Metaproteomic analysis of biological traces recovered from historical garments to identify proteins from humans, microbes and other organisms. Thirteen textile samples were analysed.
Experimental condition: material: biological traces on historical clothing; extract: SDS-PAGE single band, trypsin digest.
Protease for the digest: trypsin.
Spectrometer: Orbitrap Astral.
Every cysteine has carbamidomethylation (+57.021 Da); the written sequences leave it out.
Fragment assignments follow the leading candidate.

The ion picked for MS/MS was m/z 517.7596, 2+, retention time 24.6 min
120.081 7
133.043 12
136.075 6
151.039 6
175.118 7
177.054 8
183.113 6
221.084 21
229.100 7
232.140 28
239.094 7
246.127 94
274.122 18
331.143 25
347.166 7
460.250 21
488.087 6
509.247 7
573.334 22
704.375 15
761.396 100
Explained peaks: y1+ +R 175.118, y2+ +G 232.140, y3+ +D 347.166, y4+ +I 460.250, y5+ +L 573.334, y6+ +M 704.375, y7+ +G 761.396, b2+ +CL 274.122, b3+ +G 331.143, a1+ 133.043, a2+ 246.127, precursor-NH3++ 509.247
Sequence: CLGMLIDGR
Est. probability: 85%
Other candidates: CLGMLLDGR 15%
The I/L forms fit the peaks equally well.
Chemical formula: C42H75N13O13S2 | Monoisotopic mass: 1033.5049 Da | Precursor error: -0.2 ppm | Intensity explained: 83% | Backbone bonds with an ion: 7 of 8 | Observed mass: 1033.505 Da | Residues whose order the peaks leave open: C1-L2